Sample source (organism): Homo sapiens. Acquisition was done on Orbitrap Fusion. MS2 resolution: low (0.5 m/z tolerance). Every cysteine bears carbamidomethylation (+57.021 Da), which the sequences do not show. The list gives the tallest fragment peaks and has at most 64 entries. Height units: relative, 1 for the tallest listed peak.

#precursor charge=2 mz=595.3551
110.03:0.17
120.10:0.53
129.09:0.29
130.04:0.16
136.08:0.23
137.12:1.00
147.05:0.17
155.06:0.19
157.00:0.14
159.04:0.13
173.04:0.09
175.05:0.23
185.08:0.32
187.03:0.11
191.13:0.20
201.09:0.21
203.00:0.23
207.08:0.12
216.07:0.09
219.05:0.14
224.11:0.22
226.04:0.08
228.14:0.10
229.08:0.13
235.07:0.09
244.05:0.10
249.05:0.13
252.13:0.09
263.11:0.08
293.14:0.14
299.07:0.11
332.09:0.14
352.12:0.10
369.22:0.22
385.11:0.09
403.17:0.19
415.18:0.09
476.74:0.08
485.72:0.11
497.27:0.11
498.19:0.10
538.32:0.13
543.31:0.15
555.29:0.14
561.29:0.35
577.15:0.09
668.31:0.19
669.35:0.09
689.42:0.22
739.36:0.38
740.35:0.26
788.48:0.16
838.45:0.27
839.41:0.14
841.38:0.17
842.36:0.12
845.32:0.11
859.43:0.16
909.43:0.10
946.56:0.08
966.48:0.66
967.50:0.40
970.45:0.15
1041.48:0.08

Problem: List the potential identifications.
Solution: SK(+8)GAVAIADAIR(+10)
Conf.: near certain

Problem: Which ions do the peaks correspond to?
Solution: 185.08: y1+, 207.08: b2-NH3+, 224.11: b2+, 263.11: b3-H2O+, 352.12: b4+, 369.22: y3+, 555.29: y5+, 668.31: y6+, 669.35: y6+ isotope, 689.42: b8-NH3+, 739.36: y7+, 838.45: y8+, 839.41: y8+ isotope, 909.43: y9+, 966.48: y10+, 967.50: y10+ isotope

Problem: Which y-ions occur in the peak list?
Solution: y1, y3, y5, y6, y7, y8, y9 and y10.